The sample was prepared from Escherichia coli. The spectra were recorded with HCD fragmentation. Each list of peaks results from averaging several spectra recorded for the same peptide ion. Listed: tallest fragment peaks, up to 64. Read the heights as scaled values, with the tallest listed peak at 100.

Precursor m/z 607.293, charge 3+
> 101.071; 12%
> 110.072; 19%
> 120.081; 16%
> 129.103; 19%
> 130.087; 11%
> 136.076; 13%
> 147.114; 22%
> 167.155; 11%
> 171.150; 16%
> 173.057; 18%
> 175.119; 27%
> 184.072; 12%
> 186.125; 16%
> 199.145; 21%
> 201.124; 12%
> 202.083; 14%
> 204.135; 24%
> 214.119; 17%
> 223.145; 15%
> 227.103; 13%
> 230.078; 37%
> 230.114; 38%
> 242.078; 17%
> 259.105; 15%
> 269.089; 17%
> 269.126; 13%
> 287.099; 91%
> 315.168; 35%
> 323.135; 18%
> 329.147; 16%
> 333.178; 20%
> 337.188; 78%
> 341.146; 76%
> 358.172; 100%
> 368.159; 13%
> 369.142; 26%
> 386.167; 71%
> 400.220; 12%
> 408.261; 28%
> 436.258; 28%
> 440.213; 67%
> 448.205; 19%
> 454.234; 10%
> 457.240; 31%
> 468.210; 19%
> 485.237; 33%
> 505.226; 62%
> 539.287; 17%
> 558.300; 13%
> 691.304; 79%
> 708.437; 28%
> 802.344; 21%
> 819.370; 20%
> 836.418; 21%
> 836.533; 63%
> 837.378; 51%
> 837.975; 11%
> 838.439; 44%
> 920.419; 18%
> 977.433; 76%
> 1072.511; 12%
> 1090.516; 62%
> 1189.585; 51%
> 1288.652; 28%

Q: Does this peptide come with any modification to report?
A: Yes, it carries oxidation on M1.

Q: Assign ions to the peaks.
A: y1 +K at 147.11, y2 +G at 204.14, y3 +E at 333.18, y4 +D at 448.21, y5 +G at 505.23, y6 +W at 691.30, y7 +Q at 819.37, y8 +T at 920.42, y9 +G at 977.43, y10 +L at 1090.52, y11 +V at 1189.59, y12 +V at 1288.65, y1-H2O at 129.10, y1-NH3 at 130.09, y2-H2O at 186.13, y3-H2O at 315.17, y7-NH3 at 802.34, y10-H2O at 1072.51, int. LGTQ at 400.22, immonium Q at 101.07

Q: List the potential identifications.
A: M(ox)GNNVVVLGTQWGDEGK
Confidence: secure
Lower-ranked matches: -

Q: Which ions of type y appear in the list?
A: y1, y2, y3, y4, y5, y6, y7, y8, y9, y10, y11 and y12.